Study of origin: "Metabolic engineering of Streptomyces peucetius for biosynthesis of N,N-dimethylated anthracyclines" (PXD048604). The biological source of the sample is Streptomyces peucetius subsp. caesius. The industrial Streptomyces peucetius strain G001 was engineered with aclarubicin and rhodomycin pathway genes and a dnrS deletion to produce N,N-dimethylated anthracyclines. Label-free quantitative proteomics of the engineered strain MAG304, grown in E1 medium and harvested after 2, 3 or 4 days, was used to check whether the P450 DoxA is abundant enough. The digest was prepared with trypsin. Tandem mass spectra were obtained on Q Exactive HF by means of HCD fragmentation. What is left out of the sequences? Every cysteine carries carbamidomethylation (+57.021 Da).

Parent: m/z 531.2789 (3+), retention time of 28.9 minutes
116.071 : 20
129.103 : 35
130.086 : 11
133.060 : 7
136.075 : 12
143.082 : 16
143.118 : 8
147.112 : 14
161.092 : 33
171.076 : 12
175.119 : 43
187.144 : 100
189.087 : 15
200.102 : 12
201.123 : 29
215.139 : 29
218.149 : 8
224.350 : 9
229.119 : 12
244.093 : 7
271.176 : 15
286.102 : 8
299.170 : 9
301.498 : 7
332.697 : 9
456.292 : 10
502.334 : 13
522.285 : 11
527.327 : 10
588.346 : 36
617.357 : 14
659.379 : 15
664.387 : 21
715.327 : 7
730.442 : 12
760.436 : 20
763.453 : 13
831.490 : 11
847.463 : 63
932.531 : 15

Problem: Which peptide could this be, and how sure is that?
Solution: TSDIDQTTIDKNIK
Confidence: confident, 99%

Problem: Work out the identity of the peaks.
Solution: y1-H2O+ (129.103), a2+ (161.092), b2+ (189.087), y8+ (932.531), y1+ (147.112), y5+ (617.357), y4+ (502.334), b2-H2O+ (171.076), y6+ (730.442), y7+ (831.490), y1-NH3+ (130.086), y9-NH3++ (522.285), b3-H2O+ (286.102)

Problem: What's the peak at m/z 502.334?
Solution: That's y4+ at m/z 502.334, in other words the last 4 residues (KNIK), charge 1+.

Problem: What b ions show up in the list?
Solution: b2.

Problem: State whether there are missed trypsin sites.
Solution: Missed sites: 1, after K11.

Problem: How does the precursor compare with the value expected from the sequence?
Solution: The m/z calculates to 531.2773, so the error is +3.0 ppm.